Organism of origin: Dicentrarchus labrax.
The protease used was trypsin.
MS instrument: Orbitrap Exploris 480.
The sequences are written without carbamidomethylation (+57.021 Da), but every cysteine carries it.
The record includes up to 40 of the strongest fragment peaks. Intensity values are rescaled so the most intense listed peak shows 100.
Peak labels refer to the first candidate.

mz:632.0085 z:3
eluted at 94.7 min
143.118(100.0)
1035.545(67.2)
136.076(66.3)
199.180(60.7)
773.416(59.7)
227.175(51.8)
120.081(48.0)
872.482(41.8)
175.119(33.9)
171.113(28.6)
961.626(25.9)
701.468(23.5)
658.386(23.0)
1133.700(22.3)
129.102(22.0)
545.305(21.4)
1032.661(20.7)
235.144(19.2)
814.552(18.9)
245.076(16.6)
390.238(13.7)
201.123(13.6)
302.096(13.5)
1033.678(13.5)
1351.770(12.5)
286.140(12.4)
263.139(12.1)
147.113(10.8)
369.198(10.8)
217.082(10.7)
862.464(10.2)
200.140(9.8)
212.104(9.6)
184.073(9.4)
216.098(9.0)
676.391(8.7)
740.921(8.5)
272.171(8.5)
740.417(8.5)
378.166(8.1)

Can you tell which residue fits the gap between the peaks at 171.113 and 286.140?
The match is aspartate (D): gap 115.027, residue mass 115.027.

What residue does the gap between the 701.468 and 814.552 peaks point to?
A gap of 113.084 fits leucine or isoleucine (L/I), residue mass 113.084.

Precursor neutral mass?
1893.004 Da, found by subtracting 1.00728 from the m/z and multiplying the difference by 3.

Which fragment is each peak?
{"F immonium": 120.081, "a2": 143.118, "b2": 171.113, "y1": 175.119, "y3-NH3 2+": 200.140, "int(GAS)": 216.098, "b3": 286.140, "int(DEG)": 302.096, "y12 2+": 676.391, "y6": 701.468, "y14 2+": 740.417, "y14 2+ isotope": 740.921, "y7": 814.552, "y16 2+": 862.464, "y8": 961.626, "y9": 1032.661, "y10": 1133.700, "y12": 1351.770}

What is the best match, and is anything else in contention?
1. GIDEGASMTAFITLALKR (99%)
Looks chimeric with: ILYVDLTATPR (2+), giving b2 227.175, y2 272.171, b3 390.238, y5 545.305, y6 658.386, y7 773.416, y8 872.482, y9 1035.545